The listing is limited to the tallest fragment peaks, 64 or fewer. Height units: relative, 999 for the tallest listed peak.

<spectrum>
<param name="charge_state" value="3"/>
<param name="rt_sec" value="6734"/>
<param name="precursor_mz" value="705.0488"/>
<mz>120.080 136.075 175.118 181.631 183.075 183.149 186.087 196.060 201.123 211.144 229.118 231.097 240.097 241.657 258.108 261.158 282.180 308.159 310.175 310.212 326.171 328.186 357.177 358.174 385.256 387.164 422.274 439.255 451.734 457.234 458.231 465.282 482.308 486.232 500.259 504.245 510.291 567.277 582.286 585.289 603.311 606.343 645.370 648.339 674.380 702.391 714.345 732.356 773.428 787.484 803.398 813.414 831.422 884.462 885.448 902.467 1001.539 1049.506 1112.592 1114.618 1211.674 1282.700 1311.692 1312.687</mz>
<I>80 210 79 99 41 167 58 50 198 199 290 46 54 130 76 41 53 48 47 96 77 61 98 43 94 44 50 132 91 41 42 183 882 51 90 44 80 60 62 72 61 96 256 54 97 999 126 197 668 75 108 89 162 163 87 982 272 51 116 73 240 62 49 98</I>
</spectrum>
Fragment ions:
120.080 → Imm-F
136.075 → Imm-Y
175.118 → y1
183.149 → int. PL-CO
201.123 → a2
211.144 → int. PL
229.118 → b2
240.097 → int. EQ-H2O
241.657 → y4²⁺
258.108 → int. EQ
282.180 → int. APL
310.175 → b3-H2O
310.212 → int. PLV
328.186 → b3
357.177 → int. VEQ
358.174 → int. YPP
385.256 → y3
439.255 → int. PLVE
451.734 → y8²⁺
457.234 → b4
465.282 → y4-NH3
482.308 → y4
504.245 → int. VEQF
510.291 → int. PLVEA
567.277 → b5-H2O
585.289 → b5
606.343 → y11²⁺
645.370 → y5
702.391 → y6
714.345 → b6-H2O
732.356 → b6
773.428 → y7
813.414 → b7-H2O
831.422 → b7
902.467 → b8
1001.539 → y9
1112.592 → b10
1114.618 → y10
1211.674 → b11
1282.700 → y12
What it could be: {"EVVEQFVAPLVEAGYPPLR": 0.99}
Monoisotopic mass: 2112.1255 Da; Precursor mass error: -0.5 ppm; Explained intensity: 83%; Bonds covered: 16 of 18; Protein: DEAD-box ATP-dependent RNA helicase 35 (RH35, Q9LU46); Location: 240-258; Species: Arabidopsis thaliana; Cleavage: one end was not made by the enzyme; Order not fixed by the main ion series: E1-V2, P17-L18

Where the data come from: Material from Arabidopsis thaliana was analysed. Sample conditions: genotype: DCS2 overexpression (YFP tag); treatment: immunoprecipitation bait DCS2 (YFP tag). Protein cleavage by trypsin. Data were collected with HCD fragmentation on Orbitrap Fusion.